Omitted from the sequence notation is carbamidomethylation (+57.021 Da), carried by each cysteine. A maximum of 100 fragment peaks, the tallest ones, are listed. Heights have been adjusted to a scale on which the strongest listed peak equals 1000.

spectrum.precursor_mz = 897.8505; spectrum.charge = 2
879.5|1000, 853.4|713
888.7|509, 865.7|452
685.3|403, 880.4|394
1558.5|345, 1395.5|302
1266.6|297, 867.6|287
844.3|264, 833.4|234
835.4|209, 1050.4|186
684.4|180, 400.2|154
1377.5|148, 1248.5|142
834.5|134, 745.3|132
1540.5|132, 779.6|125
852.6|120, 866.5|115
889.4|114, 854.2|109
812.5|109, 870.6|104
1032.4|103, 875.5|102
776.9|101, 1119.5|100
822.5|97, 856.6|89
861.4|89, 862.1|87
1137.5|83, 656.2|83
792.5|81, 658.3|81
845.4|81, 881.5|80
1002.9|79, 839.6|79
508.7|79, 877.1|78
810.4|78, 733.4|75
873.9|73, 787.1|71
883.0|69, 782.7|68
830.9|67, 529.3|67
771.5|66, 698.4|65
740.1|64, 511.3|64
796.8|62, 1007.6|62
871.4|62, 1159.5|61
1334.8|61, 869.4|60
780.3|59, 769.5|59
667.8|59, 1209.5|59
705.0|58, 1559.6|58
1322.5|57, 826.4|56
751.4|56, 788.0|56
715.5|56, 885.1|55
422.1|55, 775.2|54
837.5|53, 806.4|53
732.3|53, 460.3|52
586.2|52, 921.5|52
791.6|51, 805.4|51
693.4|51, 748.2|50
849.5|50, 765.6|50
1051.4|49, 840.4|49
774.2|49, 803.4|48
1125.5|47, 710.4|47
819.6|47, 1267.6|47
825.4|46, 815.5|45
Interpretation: ELDDYREESEEYM[Oxidation]A
How sure: 0.99
Other possibilities: -
Modifications: oxidation on M13
Calculated mass: 1793.6938 Da
Intensity explained: 35%
Backbone bonds with an ion: 12 of 13
Cleavage: one end was not made by the enzyme
Matched peaks: 400.2 [y3], 658.3 [y5], 745.3 [y6], 1159.5 [y9], 1322.5 [y10], 776.9 [y12^2], 833.4 [y13^2], 792.5 [b6], 921.5 [b7], 1050.4 [b8], 1137.5 [b9], 1266.6 [b10], 1395.5 [b11], 1558.5 [b12], 853.4 [b13^2], 774.2 [b6-H2O], 775.2 [b6-NH3], 1032.4 [b8-H2O], 1119.5 [b9-H2O], 1248.5 [b10-H2O], 1377.5 [b11-H2O], 1540.5 [b12-H2O], 888.7 [p-H2O^2], 1051.4 [b8+i], 1267.6 [b10+i], 1559.6 [b12+i]

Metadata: Experimental condition: run type: standard; material: synthetic tryptic peptide pool. The mass spectrometer used was Orbitrap Fusion ETD, with CID as the fragmentation method. Low-resolution MS/MS; allow 0.5 m/z on fragment masses. Source: synthetic peptides.